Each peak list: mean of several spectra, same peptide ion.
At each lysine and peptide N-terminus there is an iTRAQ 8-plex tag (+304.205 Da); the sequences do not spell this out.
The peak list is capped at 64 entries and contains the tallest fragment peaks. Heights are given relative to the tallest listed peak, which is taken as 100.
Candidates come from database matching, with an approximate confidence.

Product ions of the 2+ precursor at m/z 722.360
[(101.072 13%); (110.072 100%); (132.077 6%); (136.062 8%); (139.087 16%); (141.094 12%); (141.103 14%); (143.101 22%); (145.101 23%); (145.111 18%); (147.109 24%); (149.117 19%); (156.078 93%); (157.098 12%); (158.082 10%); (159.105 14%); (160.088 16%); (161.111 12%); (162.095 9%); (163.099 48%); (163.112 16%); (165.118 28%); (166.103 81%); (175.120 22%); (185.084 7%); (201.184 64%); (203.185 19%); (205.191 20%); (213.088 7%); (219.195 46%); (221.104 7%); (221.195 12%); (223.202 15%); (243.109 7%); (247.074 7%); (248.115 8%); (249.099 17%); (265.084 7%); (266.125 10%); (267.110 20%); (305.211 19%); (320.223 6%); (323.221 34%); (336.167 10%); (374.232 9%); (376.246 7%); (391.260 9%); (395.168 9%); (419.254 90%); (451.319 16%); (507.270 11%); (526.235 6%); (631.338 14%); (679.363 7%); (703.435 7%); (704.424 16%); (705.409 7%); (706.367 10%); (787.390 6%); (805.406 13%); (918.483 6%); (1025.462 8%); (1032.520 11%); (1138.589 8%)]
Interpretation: NPDSSLNQQH (prob. 99%)
Modifications: only the fixed ones
Calculated mass: 1442.7057 Da
Share of listed intensity explained: 34%
Backbone bonds with an ion: 6 of 9
Protein match: Uncharacterized protein YhhA (yhhA, P0ADX7)
Position in protein: 109-118
Marked peaks:
y1 156.078
y4 526.235
y9 1025.462
b1 419.254
b3 631.338
b5 805.406
b6 918.483
b7 1032.520
y2-H2O 266.125
y2-NH3 267.110
y3-NH3 395.168
b5-H2O 787.390
a1 391.260
imm(Q) 101.072
imm(H) 110.072
tag ion 305.211

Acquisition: This one is from Escherichia coli. Precursors were fragmented using HCD.